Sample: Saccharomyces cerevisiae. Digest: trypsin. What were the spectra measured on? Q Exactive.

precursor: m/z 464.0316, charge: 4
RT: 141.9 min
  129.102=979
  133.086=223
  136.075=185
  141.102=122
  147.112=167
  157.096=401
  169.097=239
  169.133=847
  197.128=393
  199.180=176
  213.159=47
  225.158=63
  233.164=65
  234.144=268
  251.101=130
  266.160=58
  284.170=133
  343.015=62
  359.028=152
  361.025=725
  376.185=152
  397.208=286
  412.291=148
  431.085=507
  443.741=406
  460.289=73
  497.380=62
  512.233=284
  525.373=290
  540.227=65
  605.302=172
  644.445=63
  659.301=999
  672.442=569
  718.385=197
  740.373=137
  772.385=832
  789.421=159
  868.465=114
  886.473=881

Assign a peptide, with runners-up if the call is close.
KALVLFVPVPALSAYHK
ID confidence: 99%
Close rivals: none in contention

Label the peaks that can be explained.
147.11 (y_1+), 284.17 (y_2+), 605.30 (y_5+), 718.39 (y_6+), 789.42 (y_7+), 886.47 (y_8+), 443.74 (y_8++), 412.29 (b_4+), 525.37 (b_5+), 672.44 (b_6+), 129.10 (y_1-H2O+), 266.16 (y_2-H2O+), 868.47 (y_8-H2O+), 497.38 (a_5+), 644.45 (a_6+), 136.08 (immonium Y)

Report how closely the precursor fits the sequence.
m/z calculated: 464.0316. Resulting error: -0.1 ppm.